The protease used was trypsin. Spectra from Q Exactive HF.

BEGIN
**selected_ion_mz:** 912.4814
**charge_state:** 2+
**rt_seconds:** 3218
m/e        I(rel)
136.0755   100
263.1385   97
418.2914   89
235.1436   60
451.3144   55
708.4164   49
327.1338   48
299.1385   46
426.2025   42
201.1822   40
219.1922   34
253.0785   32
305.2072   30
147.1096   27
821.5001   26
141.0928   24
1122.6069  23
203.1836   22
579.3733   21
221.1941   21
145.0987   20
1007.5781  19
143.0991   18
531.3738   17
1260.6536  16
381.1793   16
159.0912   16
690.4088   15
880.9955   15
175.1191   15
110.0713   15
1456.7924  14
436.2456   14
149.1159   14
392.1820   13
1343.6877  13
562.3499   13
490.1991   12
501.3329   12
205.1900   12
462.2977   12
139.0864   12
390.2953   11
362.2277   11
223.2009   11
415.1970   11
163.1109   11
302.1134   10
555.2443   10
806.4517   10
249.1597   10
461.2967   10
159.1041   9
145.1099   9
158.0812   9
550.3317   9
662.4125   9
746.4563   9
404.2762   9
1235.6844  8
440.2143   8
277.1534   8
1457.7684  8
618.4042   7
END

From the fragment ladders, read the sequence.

Taking the precursor at m/z 912.4814 with its charge of 2+, we get a neutral mass of 1822.948 Da.

From the C-terminus, the y series, with water plus one proton (19.018) as its origin:
y1 451.3144: +432.2966 = K(+304.21)
y2 579.3733: +128.0589 = Q
y3 708.4164: +129.0431 = E
y4 821.5001: +113.0837 = L/I
y5 1007.5781: +186.0780 = W
y6 1122.6069: +115.0288 = D
y7 1235.6844: +113.0775 = L/I
The last y ion falls 588.27 short of MH+, which corresponds to an unresolved gap

b ladder (N-terminus first), start = proton (1.007):
b2 263.1385: +262.1312 = a mass that would fit V + Y
b3 426.2025: +163.0640 = Y

The complement of y 1235.6844 lies 163.08 from b 426.2025: Y

Partial sequence: [gap 262.1312]YYLDWLEQK(+304.21). Each L may be isoleucine.

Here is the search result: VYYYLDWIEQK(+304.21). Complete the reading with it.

262.1312 Da is VY, whose residues add up to 262.132.
Total: 1822.945 Da calculated, 1822.948 Da from the precursor.

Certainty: near certain, 99%
Fragment ions: imm Y (136.0755), imm W (159.0912), a2 (235.1436), b2 (263.1385), internal YLD (392.1820), internal LDW (415.1970), b3 (426.2025), internal YYL (440.2143), y1 (451.3144), internal YYY (490.1991), internal YYLD (555.2443), y2-NH3 (562.3499), y2 (579.3733), y3-H2O (690.4088), y3 (708.4164), y4 (821.5001), y5 (1007.5781), y6 (1122.6069), y7 (1235.6844)